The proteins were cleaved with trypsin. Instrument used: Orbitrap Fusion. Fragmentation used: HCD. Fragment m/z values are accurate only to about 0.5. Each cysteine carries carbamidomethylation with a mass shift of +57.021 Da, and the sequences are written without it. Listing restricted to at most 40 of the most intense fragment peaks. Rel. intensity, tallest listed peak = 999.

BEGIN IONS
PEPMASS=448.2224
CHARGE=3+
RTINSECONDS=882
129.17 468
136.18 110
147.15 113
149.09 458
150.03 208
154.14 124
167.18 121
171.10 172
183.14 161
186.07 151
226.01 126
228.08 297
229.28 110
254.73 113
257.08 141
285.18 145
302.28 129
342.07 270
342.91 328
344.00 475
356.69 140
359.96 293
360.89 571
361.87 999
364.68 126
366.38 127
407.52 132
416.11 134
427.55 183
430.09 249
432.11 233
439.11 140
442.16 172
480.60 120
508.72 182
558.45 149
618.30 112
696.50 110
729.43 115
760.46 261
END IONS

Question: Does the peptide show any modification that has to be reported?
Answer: Yes, modified as follows: oxidation on M11.

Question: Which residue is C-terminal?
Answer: Lysine [K].

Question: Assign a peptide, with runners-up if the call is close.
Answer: GAVVGGAAGSM[Oxidation]AGHGK
Probability: 99%

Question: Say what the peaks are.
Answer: y(1) = 147.15, y(8) = 760.46, y(11)^2 = 480.60, y(12)^2 = 508.72, y(13)^2 = 558.45, b(2) = 129.17, b(3) = 228.08, b(5)-H2O = 366.38

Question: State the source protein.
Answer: DUF6894 domain-containing protein (TK0001_5283, A0A2N9AX14), residues 30 to 45; number of other genes with the same peptide: 2.

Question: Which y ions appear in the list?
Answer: y1, y8, y11, y12 and y13.

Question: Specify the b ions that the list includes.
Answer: b2 and b3.

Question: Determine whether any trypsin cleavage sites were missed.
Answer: No missed sites.